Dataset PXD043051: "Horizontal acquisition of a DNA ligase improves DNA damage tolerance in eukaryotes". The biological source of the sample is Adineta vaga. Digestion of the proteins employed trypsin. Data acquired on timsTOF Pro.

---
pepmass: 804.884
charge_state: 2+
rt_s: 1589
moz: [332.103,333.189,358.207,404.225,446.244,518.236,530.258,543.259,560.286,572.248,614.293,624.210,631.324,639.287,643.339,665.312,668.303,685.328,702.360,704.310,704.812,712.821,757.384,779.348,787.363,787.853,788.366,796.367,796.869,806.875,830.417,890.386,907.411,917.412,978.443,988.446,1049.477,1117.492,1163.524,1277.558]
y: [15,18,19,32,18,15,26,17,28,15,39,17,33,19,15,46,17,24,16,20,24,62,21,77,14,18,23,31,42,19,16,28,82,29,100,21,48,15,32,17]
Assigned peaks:
- y3, 333.189
- y4, 404.225
- b4, 446.244
- b5-NH3, 543.259
- b5, 560.286
- b6-NH3, 614.293
- b6, 631.324
- y12++, 639.287
- y6, 665.312
- b7-NH3, 685.328
- b7, 702.360
- y13-NH3++, 704.310
- y13-NH3++ 13C, 704.812
- y13++, 712.821
- y7, 779.348
- parent-NH3++, 796.367
- parent-NH3++ 13C, 796.869
- b8, 830.417
- y8-NH3, 890.386
- y8, 907.411
- y9, 978.443
- y10, 1049.477
- y11, 1163.524
- y12, 1277.558
Call: AIFNNAAQNC[+57.0215]TAGTR (high, 99%)
Mods: carbamidomethylation on C10; Formula: C65H105N23O23S; Calculated mass: 1607.7474 Da; Cleavages seen: 10 of 14; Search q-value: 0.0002